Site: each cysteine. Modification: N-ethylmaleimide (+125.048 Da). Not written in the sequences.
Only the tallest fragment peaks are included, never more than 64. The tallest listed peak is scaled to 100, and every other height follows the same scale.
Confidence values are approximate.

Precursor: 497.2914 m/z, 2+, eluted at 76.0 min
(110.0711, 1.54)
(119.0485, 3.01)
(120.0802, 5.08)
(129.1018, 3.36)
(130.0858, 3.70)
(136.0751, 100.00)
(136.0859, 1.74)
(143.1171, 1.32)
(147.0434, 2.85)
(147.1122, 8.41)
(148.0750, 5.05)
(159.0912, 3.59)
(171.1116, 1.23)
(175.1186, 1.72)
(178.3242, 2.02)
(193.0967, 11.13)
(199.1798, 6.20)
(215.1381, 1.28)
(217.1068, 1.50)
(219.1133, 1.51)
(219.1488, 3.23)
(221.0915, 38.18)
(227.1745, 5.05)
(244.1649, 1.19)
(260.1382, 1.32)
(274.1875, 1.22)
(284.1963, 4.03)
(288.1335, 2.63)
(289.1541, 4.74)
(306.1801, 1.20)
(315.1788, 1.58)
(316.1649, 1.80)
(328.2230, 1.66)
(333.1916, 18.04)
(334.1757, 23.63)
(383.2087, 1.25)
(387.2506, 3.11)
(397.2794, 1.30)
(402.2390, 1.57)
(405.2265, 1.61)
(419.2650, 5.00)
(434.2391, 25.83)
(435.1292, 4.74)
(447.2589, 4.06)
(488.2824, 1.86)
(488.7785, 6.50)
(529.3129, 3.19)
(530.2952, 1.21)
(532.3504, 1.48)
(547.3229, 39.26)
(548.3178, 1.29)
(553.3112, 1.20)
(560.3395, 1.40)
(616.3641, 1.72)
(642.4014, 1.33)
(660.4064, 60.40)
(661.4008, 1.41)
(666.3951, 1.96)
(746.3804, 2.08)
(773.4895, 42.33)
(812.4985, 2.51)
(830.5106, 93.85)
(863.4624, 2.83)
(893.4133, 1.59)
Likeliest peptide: YGLLLTWK
Estimated confidence: high
Also possible: none close
PTMs: none
Molecular formula: C50H76N10O11
Monoisotopic mass: 992.5695 Da
Error: -1.3 ppm
Ions assigned:
ion	m/z
immonium Y	136.08
y7	830.51
y5	660.41
y6	773.49
y4	547.32
b2	221.09
y3	434.24
b3	334.18
y2	333.19
a2	193.10
y1	147.11
precursor-NH3++	488.78
LL-CO internal	199.18
LL internal	227.17
a4	419.27
b4	447.26
GLL internal	284.20
y1-NH3	130.09
immonium W	159.09
y1-H2O	129.10
y4-H2O	529.31
y6++	387.25
TW internal	288.13
y7-H2O	812.50
precursor-H2O++	488.28
b3-H2O	316.16
LLT internal	328.22
y2-H2O	315.18
a5	532.35
b5	560.34
y5-H2O	642.40
GL-CO internal	143.12
TW-CO internal	260.14
GLLL internal	397.28
LT internal	215.14
GL internal	171.11
y4-NH3	530.30
a3	306.18

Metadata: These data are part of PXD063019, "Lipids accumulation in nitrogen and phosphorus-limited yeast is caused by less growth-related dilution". Species listed for the study: Yarrowia lipolytica and Rhodotorula toruloides. Conditions of this sample: strain: IFO0880; material: cells; method: label-free data-dependent acquisition, Orbitrap Fusion Lumos. The proteins had been digested by trypsin. MS/MS fragmentation: HCD.